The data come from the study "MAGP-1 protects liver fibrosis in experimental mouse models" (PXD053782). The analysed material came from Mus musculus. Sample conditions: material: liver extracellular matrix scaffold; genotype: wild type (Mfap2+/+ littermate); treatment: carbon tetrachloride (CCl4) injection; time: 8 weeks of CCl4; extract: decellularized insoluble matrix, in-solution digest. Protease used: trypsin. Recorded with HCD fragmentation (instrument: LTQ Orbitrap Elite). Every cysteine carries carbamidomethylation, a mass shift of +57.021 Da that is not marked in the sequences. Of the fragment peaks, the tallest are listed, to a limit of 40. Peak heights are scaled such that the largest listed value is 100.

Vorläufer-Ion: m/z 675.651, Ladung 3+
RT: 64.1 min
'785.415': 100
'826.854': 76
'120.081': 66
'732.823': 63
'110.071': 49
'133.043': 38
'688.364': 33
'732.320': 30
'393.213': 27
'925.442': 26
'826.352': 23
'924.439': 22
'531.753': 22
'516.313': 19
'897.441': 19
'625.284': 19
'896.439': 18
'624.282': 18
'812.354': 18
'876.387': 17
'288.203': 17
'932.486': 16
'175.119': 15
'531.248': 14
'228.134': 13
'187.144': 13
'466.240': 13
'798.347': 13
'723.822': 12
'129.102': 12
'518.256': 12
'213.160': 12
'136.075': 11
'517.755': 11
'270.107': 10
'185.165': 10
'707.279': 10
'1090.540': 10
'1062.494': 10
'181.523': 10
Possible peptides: {"FNAENMEVSAFPGDVEIR": "90%"}
Modifications: none; Explained intensity: 34%; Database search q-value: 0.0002; Source protein: Xylulose kinase (Xylb, Q3TNA1); Location: 407-424
What each peak is:
y1 175.119
y2 288.203
y4 516.313
y6 688.364
y7 785.415
y7++ 393.213
y8 932.486
y10 1090.540
b6 707.279
internal-PGD 270.107
F immonium 120.081